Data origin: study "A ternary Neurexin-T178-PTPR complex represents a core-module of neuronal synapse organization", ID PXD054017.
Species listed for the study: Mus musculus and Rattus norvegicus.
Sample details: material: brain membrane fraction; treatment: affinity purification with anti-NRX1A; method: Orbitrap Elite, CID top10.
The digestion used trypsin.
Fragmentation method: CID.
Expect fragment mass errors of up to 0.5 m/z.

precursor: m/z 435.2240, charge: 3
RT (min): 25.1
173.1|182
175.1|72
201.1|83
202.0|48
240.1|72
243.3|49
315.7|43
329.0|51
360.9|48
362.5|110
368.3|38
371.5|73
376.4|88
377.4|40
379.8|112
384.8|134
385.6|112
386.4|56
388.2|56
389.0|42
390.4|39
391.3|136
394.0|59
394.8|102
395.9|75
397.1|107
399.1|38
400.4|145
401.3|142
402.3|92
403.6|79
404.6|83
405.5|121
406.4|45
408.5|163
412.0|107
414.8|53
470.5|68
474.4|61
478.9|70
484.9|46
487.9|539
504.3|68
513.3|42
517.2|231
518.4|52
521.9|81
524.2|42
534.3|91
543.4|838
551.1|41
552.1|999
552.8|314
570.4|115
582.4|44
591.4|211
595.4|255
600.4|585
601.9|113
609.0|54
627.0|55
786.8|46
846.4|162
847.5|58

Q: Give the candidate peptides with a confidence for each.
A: {"SLQAGGQGTTEVR": "99%"}

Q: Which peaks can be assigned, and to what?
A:
173.1,a(2)
175.1,y(1)
201.1,b(2)
487.9,y(10) 2+
504.3,y(4)
543.4,y(11)-H2O 2+
552.1,y(11) 2+
609.0,y(12) 2+

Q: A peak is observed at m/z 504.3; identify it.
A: The peak at m/z 504.3 belongs to y(4), i.e. the last 4 residues (TEVR), charge 1+.

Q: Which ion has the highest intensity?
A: The peak at m/z 552.1 is y(11) 2+: the last 11 residues (QAGGQGTTEVR), charge 2+.

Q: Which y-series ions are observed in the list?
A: y1, y4, y10, y11 and y12.

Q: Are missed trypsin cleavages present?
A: No.